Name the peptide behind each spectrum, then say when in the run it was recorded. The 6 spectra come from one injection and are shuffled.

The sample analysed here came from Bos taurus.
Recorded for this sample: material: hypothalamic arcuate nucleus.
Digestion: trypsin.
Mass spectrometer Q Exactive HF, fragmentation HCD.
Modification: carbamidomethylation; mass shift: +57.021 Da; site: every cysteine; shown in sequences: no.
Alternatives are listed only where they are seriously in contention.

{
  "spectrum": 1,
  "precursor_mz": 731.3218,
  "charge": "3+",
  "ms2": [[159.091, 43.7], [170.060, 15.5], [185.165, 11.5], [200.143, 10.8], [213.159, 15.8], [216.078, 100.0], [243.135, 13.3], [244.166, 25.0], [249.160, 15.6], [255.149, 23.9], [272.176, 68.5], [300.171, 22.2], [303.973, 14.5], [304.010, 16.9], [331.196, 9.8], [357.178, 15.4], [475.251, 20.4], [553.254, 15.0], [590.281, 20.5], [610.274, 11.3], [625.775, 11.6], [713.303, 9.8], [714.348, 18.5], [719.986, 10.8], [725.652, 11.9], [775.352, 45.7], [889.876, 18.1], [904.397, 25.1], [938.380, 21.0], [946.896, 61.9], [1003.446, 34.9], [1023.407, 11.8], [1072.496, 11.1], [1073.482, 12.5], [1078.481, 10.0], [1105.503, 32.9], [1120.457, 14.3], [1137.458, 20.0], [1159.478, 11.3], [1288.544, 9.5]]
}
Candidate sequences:
#1 WLNSGRGDDASEEGQN(deam)GSSPK, probability 0.98
Annotated peaks:
244.166	y2 +PK
331.196	y3 +S
475.251	y5 +GS
590.281	y6 +N(deam)
775.352	y8 +GQ
904.397	y9 +E
1120.457	y11 +SE
889.876	y18(2+)
946.896	y19(2+) +N
1003.446	y20(2+) +L
300.171	b2 +WL
1072.496	b10
1288.544	b12 +SE
1023.407	b20(2+)
938.380	y19-17(2+)
272.176	a2
725.652	prec-17(3+)
159.091	W immonium
Eluted at 28.8 min

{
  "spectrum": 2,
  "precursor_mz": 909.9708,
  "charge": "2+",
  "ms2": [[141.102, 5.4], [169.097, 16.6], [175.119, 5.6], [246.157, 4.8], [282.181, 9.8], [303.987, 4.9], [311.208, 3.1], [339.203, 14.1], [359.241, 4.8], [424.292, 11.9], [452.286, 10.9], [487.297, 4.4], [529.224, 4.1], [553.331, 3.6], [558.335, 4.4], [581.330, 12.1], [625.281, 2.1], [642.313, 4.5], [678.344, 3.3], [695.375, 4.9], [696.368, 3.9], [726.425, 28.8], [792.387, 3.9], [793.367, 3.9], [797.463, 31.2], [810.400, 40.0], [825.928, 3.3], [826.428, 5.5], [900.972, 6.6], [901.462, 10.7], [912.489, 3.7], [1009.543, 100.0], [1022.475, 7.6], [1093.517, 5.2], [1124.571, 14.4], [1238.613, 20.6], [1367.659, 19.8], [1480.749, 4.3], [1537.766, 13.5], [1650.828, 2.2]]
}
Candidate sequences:
#1 PALGLENDPDAPAAQLAR, probability 0.99
Annotated peaks:
175.119	y1 +R
246.157	y2 +A
359.241	y3 +L
487.297	y4 +Q
558.335	y5 +A
726.425	y7 +PA
797.463	y8 +A
912.489	y9 +D
1009.543	y10 +P
1124.571	y11 +D
1238.613	y12 +N
1367.659	y13 +E
1480.749	y14 +L
1537.766	y15 +G
825.928	y16(2+) +L
169.097	b2 +PA
282.181	b3 +L
339.203	b4 +G
452.286	b5 +L
581.330	b6 +E
695.375	b7 +N
810.400	b8 +D
1022.475	b10 +PD
1093.517	b11 +A
678.344	b7-17
792.387	b8-18
793.367	b8-17
141.102	a2
311.208	a4
424.292	a5
553.331	a6
900.972	prec-18(2+)
901.462	prec-17(2+)
826.428	y16(2+) M+1
Eluted at 65.8 min

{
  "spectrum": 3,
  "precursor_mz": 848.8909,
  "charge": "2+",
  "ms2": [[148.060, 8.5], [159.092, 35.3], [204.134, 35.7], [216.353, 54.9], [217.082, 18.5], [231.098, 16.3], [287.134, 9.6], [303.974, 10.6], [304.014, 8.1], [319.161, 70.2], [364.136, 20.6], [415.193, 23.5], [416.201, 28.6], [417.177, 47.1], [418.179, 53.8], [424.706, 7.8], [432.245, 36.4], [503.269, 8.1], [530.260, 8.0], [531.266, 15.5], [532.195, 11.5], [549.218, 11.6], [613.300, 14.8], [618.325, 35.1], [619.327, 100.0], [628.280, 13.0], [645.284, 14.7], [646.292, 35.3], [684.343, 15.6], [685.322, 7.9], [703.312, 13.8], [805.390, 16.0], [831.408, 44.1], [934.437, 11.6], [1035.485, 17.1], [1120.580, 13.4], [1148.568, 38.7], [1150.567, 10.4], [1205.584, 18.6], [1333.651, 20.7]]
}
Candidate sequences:
#1 ARGGEAAAYSTLGQTDE, probability 0.99
Annotated peaks:
148.060	y1 +E
364.136	y3 +TD
549.218	y5 +GQ
613.300	b7
684.343	b8 +A
934.437	b10 +YS
1035.485	b11 +T
1148.568	b12 +L
1205.584	b13 +G
1333.651	b14 +Q
532.195	y5-17
645.284	y6-17
1120.580	a12
287.134	GQT internal
Eluted at 38.8 min

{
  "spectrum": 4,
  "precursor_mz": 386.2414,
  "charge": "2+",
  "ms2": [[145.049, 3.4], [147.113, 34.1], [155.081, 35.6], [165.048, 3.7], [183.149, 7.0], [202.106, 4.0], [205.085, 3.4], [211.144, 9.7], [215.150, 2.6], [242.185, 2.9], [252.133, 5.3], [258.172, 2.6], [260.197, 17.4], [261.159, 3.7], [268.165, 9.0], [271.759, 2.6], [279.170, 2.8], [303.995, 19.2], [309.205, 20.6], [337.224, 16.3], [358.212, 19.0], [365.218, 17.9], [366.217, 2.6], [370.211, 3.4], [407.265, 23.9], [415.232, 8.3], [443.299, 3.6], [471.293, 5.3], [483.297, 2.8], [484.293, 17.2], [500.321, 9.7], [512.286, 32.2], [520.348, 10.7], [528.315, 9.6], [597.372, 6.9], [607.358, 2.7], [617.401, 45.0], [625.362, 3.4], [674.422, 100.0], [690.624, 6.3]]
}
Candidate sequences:
#1 PGPLFLK, probability 0.99
Annotated peaks:
147.113	y1 +K
260.197	y2 +L
407.265	y3 +F
520.348	y4 +L
617.401	y5 +P
309.205	y5(2+)
674.422	y6 +G
155.081	b2 +PG
252.133	b3 +P
365.218	b4 +L
512.286	b5 +F
242.185	y2-18
607.358	b6-18
337.224	a4
484.293	a5
183.149	PL-28 internal
211.144	PL internal
261.159	LF internal
268.165	GPL internal
358.212	PLF internal
415.232	GPLF internal
471.293	PLFL internal
Eluted at 96.7 min

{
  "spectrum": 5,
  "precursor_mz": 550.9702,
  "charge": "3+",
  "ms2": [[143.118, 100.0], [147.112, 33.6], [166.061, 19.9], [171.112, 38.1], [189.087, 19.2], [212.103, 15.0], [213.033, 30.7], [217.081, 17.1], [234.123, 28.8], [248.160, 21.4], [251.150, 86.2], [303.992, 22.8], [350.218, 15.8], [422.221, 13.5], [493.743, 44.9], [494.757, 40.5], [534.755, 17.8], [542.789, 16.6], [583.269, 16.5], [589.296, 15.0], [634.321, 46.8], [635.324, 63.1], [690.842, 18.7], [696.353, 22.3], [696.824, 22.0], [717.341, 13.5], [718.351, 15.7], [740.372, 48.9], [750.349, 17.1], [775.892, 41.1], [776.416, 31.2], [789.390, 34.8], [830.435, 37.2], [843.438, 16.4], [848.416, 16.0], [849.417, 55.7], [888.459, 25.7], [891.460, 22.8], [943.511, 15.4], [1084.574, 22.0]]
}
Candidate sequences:
#1 PNNLKPVVAEFHGTK, probability 0.99
Annotated peaks:
147.112	y1 +K
248.160	y2 +T
718.351	y6
789.390	y7 +A
888.459	y8 +V
1084.574	y10 +PV
542.789	y10(2+)
212.103	b2 +PN
Eluted at 43.4 min

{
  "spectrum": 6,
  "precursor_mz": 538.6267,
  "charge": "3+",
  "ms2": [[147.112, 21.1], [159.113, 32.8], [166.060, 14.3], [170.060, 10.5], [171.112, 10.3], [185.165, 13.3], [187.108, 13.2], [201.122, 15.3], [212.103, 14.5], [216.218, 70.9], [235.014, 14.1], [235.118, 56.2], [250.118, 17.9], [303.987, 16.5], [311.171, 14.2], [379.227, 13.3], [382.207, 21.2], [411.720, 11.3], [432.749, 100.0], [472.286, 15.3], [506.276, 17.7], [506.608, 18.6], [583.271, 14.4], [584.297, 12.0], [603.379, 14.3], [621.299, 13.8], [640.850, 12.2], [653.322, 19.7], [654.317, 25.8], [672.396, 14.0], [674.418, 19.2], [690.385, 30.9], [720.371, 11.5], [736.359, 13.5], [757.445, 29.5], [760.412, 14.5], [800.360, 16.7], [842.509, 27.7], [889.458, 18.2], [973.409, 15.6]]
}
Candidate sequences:
#1 PHVLSGEHPSAELIK, probability 0.99
Annotated peaks:
147.112	y1 +K
757.445	y7
379.227	y7(2+)
584.297	y11(2+)
640.850	y12(2+) +L
690.385	y13(2+) +V
506.276	y14(3+) +H
235.118	b2 +PH
720.371	b7
621.299	b12(2+)
506.608	y14(3+) M+1
Eluted at 42.1 min